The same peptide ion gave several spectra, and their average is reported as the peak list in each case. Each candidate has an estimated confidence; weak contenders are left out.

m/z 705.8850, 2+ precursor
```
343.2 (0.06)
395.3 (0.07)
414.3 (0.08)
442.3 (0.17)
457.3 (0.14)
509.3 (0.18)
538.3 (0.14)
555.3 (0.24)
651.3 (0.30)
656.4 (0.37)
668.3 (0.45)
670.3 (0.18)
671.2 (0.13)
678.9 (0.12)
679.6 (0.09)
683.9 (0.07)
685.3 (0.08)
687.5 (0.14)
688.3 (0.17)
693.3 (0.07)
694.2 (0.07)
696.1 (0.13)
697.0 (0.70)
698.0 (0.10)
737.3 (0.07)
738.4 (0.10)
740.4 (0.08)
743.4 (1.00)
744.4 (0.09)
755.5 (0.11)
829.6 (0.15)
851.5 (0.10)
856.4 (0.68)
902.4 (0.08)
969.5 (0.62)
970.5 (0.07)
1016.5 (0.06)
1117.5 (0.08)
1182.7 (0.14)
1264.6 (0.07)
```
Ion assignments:
y3	395.3
y4	509.3
y5	656.4
y6	743.4
y7	856.4
y8	969.5
y10	1182.7
b3	343.2
b4	442.3
b5	555.3
b6	668.3
b7	755.5
b8	902.4
b9	1016.5
b10	1117.5
b11	1264.6
b5-NH3	538.3
b6-NH3	651.3
b7-H2O	737.3
b7-NH3	738.4
a4	414.3
prec-H2O 2+	697.0
y6 13C	744.4
y8 13C	970.5
Assignment: VENVLLSFNTFK - secure, 99%
Mods: none
Molecular formula: C66H103N15O19
Matched intensity: 77%
Source protein: Serine/threonine-protein kinase ppk29 (ppk29, Q9USS2)

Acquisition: The sample was taken from Schizosaccharomyces pombe. Method used for fragmentation: CID. The fragment scans are low resolution (about ±0.5 m/z).